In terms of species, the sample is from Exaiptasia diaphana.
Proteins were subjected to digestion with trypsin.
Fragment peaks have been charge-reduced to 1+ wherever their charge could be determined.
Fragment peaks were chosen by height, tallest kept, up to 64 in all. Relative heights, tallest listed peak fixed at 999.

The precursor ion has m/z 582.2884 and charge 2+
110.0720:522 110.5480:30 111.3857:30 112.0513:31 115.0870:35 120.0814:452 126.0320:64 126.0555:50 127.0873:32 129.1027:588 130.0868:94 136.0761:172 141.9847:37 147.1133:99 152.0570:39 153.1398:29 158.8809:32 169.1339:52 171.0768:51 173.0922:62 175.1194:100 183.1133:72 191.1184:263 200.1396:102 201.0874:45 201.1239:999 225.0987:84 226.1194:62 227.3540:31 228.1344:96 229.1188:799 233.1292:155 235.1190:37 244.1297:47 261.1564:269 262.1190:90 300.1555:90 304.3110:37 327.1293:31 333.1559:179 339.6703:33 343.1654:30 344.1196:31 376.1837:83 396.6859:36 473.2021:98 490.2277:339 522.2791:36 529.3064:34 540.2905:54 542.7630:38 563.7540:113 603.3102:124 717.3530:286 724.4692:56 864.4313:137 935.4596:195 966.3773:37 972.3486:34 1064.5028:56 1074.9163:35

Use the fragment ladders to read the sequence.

The 2+ precursor ion, m/z 582.2884, has neutral mass 1162.562 Da.

y series, reading in from the C-terminus, initial value water plus a proton (19.018):
y1 147.1133: +128.0955 = K
y2 261.1564: +114.0431 = N
y3 376.1837: +115.0273 = D
y4 490.2277: +114.0440 = N
y5 603.3102: +113.0825 = L/I
y6 717.3530: +114.0428 = N
y8 935.4596: +218.1066 = possibly A + F (order not shown)
y9 1064.5028: +129.0432 = E
From: last y ion; to: whole peptide (MH+); difference: 99.07 = V

b series, N-terminal residue first, counted from a proton (1.007):
b2 229.1188: +228.1115 = possibly D + L/I, or E + V, or M + P (order not shown)
b3 300.1555: +71.0367 = A

b 300.1555 plus y 717.3530 differs from the neutral mass plus two protons by 147.07 = F

VEAFNINDNK matches; calculated mass 1162.562 Da. Caveat: nothing in these steps tells L from I.

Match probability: 99%
Identified fragments:
201.12	a2
229.12	b2
129.10	y1-H2O
120.08	imm F
490.23	y4
717.35	y6
261.16	y2
935.46	y8
333.16	internal AFN
603.31	y5
200.14	internal NI-CO
147.11	y1
473.20	y4-NH3
228.13	internal NI
130.09	y1-NH3
262.12	internal FN
300.16	b3
376.18	y3
173.09	internal EA-CO
1064.50	y9
244.13	y2-NH3
201.09	internal EA
344.12	internal NDN